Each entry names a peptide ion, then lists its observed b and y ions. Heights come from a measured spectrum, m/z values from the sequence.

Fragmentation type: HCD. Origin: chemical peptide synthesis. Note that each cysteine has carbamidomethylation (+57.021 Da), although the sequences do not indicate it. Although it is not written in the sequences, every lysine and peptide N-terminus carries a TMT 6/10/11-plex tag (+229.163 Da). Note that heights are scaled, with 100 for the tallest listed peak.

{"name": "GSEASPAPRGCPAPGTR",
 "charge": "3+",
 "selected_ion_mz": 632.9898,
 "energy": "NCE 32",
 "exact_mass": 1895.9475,
 "peak_mz": [175.119, 215.624, 276.167, 287.192, 299.669, 333.188, 374.224, 430.241, 501.278, 503.266, 534.772, 541.793, 570.304, 574.303, 598.331, 618.817, 650.319, 661.335, 662.333, 697.852, 698.846, 734.364, 758.361, 762.373, 805.889, 811.401, 815.383, 829.425, 861.925, 1139.574],
 "intensity": [78, 2, 4, 8, 2, 3, 9, 36, 6, 47, 17, 13, 6, 51, 57, 18, 44, 100, 35, 39, 22, 79, 14, 10, 12, 28, 50, 56, 39, 2],
 "label": ["y1", "y4++", "y2", "b1", "y6++", "y3", "b2", "y4", "y5", "b3", "y10++", "b9++", "b10++", "b4", "y6", "y12++", "b11++", "b5", "y13++", "y14++", "b12++", "b13++", "y7", "y15++", "y16++", "b15++", "y8", "b7", "b16++", "y11"]}

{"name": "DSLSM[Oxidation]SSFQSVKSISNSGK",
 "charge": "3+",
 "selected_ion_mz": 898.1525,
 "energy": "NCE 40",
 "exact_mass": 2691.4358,
 "peak_mz": [345.197, 376.276, 432.229, 433.297, 520.329, 545.313, 632.345, 634.372, 639.893, 689.427, 721.404, 732.943, 834.488, 870.506, 914.022, 921.520, 957.538, 986.527, 1278.778],
 "intensity": [90, 99, 64, 40, 35, 53, 50, 36, 34, 26, 100, 28, 64, 18, 45, 83, 24, 24, 25],
 "label": ["b1", "y1", "b2", "y2", "y3", "b3", "b4", "y4", "y8++", "y9++", "y5", "y10++", "y6", "y12++", "y13++", "y7", "y14++", "b14++", "y8"]}

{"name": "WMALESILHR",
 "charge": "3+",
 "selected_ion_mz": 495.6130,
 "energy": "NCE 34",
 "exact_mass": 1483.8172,
 "peak_mz": [156.593, 175.119, 213.135, 269.677, 312.178, 313.193, 377.714, 416.250, 425.262, 538.346, 547.290, 618.327, 625.378, 731.411, 754.421, 860.454, 867.505, 938.542, 947.486],
 "intensity": [2, 31, 4, 2, 20, 5, 1, 15, 44, 17, 49, 100, 55, 39, 37, 16, 8, 2, 11],
 "label": ["y2++", "y1", "y3++", "y4++", "y2", "y5++", "y6++", "b1", "y3", "y4", "b2", "b3", "y5", "b4", "y6", "b5", "y7", "y8", "b6"]}

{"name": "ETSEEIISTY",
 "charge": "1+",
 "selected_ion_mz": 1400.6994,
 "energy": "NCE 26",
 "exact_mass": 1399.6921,
 "peak_mz": [359.213, 460.260, 547.292, 676.335, 805.378, 918.462, 1031.546, 1118.578, 1219.625],
 "intensity": [5, 4, 4, 12, 40, 82, 100, 37, 17],
 "label": ["b1", "b2", "b3", "b4", "b5", "b6", "b7", "b8", "b9"]}

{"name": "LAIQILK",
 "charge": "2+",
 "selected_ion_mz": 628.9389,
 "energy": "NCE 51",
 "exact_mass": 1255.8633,
 "peak_mz": [343.254, 376.276, 414.291, 489.360, 527.375, 602.444, 655.434, 730.502, 768.518],
 "intensity": [99, 31, 100, 19, 34, 6, 22, 2, 1],
 "label": ["b1", "y1", "b2", "y2", "b3", "y3", "b4", "y4", "b5"]}

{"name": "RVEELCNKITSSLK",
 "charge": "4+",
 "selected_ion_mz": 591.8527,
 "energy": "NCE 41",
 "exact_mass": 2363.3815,
 "peak_mz": [193.639, 243.174, 245.184, 307.695, 372.216, 376.276, 386.271, 428.758, 489.360, 496.618, 508.773, 534.313, 565.795, 567.996, 576.392, 597.006, 614.382, 617.910, 626.017, 663.424, 663.712, 674.932, 743.425, 744.424, 754.947, 764.472, 800.966, 811.489, 851.490, 856.509, 877.556, 895.006, 938.522, 995.064, 1016.540, 1130.583],
 "intensity": [10, 2, 2, 19, 38, 100, 7, 11, 34, 47, 16, 24, 25, 13, 44, 9, 9, 12, 5, 70, 4, 17, 17, 37, 18, 98, 10, 9, 7, 10, 25, 4, 9, 4, 5, 14],
 "label": ["b1++", "b2++", "y2++", "b3++", "b4++", "y1", "b1", "b5++", "y2", "b8+++", "b6++", "b9+++", "b7++", "b10+++", "y3", "b11+++", "b3", "y7++", "b12+++", "y4", "b13+++", "y8++", "b4", "b8++", "y9++", "y5", "b9++", "y10++", "b10++", "b5", "y6", "b11++", "b12++", "b13++", "b6", "b7"]}

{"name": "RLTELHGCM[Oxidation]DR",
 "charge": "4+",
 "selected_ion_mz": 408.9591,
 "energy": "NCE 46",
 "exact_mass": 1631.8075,
 "peak_mz": [175.119, 193.639, 250.181, 290.146, 300.705, 327.201, 365.226, 386.271, 421.768, 437.181, 490.298, 499.355, 518.809, 600.403, 654.233, 729.446, 842.530],
 "intensity": [67, 17, 3, 15, 12, 2, 100, 8, 21, 2, 2, 1, 1, 5, 1, 20, 3],
 "label": ["y1", "b1++", "b2++", "y2", "b3++", "b6+++", "b4++", "b1", "b5++", "y3", "b6++", "b2", "b7++", "b3", "y5", "b4", "b5"]}

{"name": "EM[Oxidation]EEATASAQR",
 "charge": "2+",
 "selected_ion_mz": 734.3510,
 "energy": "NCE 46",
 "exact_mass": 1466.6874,
 "peak_mz": [175.119, 303.178, 359.213, 374.215, 461.247, 506.248, 532.284, 633.331, 635.291, 704.369, 764.333, 833.411, 835.370, 936.418, 962.454, 1007.455, 1094.487],
 "intensity": [100, 12, 63, 17, 13, 5, 28, 11, 9, 37, 11, 22, 8, 3, 17, 1, 1],
 "label": ["y1", "y2", "b1", "y3", "y4", "b2", "y5", "y6", "b3", "y7", "b4", "y8", "b5", "b6", "y9", "b7", "b8"]}

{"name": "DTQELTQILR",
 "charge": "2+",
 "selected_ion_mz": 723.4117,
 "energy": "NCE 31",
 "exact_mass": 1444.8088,
 "peak_mz": [175.119, 288.203, 345.197, 401.287, 446.245, 529.346, 574.303, 630.393, 703.346, 743.477, 816.430, 872.520, 917.478, 1000.579, 1045.536, 1101.626, 1158.620, 1271.704],
 "intensity": [88, 12, 62, 8, 21, 9, 26, 18, 100, 45, 58, 20, 37, 23, 62, 70, 34, 31],
 "label": ["y1", "y2", "b1", "y3", "b2", "y4", "b3", "y5", "b4", "y6", "b5", "y7", "b6", "y8", "b7", "y9", "b8", "b9"]}

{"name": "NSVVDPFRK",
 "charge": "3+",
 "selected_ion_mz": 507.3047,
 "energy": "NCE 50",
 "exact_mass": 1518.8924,
 "peak_mz": [266.692, 344.213, 376.276, 388.753, 431.245, 530.314, 532.377, 629.382, 744.409, 776.498],
 "intensity": [3, 53, 63, 38, 100, 48, 2, 13, 25, 8],
 "label": ["y2++", "b1", "y1", "y4++", "b2", "b3", "y2", "b4", "b5", "y4"]}

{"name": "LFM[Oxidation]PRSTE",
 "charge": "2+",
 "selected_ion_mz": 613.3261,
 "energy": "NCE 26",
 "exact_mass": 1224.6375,
 "peak_mz": [148.060, 249.108, 336.140, 343.254, 445.760, 489.276, 490.323, 539.799, 589.294, 637.358, 736.329, 883.398],
 "intensity": [15, 22, 14, 89, 39, 18, 37, 46, 44, 100, 11, 67],
 "label": ["y1", "y2", "y3", "b1", "b5++", "b6++", "b2", "b7++", "y5", "b3", "y6", "y7"]}